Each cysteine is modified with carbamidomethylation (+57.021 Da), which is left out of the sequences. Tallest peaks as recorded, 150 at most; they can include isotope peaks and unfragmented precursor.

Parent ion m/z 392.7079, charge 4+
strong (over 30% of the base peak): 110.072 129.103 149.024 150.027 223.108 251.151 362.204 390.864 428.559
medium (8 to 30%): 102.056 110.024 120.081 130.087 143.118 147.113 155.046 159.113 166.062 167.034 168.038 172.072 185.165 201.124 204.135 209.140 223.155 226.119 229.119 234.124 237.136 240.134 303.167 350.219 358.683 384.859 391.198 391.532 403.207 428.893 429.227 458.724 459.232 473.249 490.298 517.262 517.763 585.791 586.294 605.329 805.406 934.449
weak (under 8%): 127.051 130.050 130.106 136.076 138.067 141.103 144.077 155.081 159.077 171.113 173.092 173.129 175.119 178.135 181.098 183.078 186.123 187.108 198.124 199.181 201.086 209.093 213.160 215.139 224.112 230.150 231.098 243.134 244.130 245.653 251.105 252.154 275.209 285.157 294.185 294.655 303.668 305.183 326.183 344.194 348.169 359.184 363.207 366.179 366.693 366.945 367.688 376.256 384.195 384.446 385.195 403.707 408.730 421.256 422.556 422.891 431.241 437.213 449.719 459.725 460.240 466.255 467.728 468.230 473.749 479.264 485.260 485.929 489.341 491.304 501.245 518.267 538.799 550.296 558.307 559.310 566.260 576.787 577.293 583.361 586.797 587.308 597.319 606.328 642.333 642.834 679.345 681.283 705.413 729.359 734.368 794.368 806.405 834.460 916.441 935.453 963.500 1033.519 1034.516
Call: NGILHVEAEDKGTGK
Reliability: 0.99
Modified residues: none | Calculated mass: 1566.8002 Da | Bond coverage: 14 of 14 | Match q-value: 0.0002 | Neutral mass: 1566.802 Da | Order not shown by the fragments: none
Assignments: Imm-E (102.056), Imm-H (110.072), y1-H2O+ (129.103), y1-NH3+ (130.087), y1-H2O+ iso1 (130.106), GI-CO internal (143.118), a2+ (144.077), y1+ (147.113), b2-NH3+ (155.046), GT internal (159.077), GI internal (171.113), b2+ (172.072), y4-NH3++ (173.092), EA-H2O internal (183.078), y2-H2O+ (186.123), y2-NH3+ (187.108), EA internal (201.086), VE-CO internal (201.124), y2+ (204.135), HV-CO internal (209.140), LH-CO internal (223.155), VE internal (229.119), HV internal (237.136), DK internal (244.130), y5++ (245.653), LH internal (251.151), LH internal iso1 (252.154), b3+ (285.157), y6-NH3++ (294.655), y6++ (303.167), y6++ iso1 (303.668), y3+ (305.183), y4-H2O+ (344.194), HVE-H2O internal (348.169), LHV internal (350.219), y7-H2O++ (358.683), y7-H2O++ iso1 (359.184), y4+ (362.204), y4+ iso1 (363.207), HVE internal (366.179), y7++ (367.688), y11+++ (390.864), y11+++ iso1 (391.198), y11+++ iso2 (391.532), y8++ (403.207), y8++ iso1 (403.707), GILH internal (421.256), y12+++ (428.559), y12+++ iso1 (428.893), y12+++ iso2 (429.227), HVEA internal (437.213), y9-H2O++ (458.724), y13+++ (466.255), y9++ (467.728), y9++ iso1 (468.230), b9-H2O++ (473.249), b9-H2O++ iso1 (473.749), LHVE internal (479.264), y14+++ (485.260), y5+ (490.298), y5+ iso1 (491.304), y10++ (517.262), y10++ iso1 (517.763), y10++ iso2 (518.267), y11-H2O++ (576.787), y11-H2O++ iso1 (577.293), y11++ (585.791), y11++ iso1 (586.294), y11++ iso2 (586.797), y6+ (605.329), y6+ iso1 (606.328), y12++ (642.333), y12++ iso1 (642.834), y7+ (734.368), y8+ (805.406), y8+ iso1 (806.405), y9-H2O+ (916.441), y9+ (934.449), y9+ iso1 (935.453), b9+ (963.500), y10+ (1033.519), y10+ iso1 (1034.516)

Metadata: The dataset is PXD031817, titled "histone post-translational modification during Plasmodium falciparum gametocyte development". The specimen is from Plasmodium falciparum 3D7. The sample: strain: 3D7; material: gametocytes; extract: acid-extracted histones, in-gel digest. The protease here was trypsin. Run on Q Exactive Plus.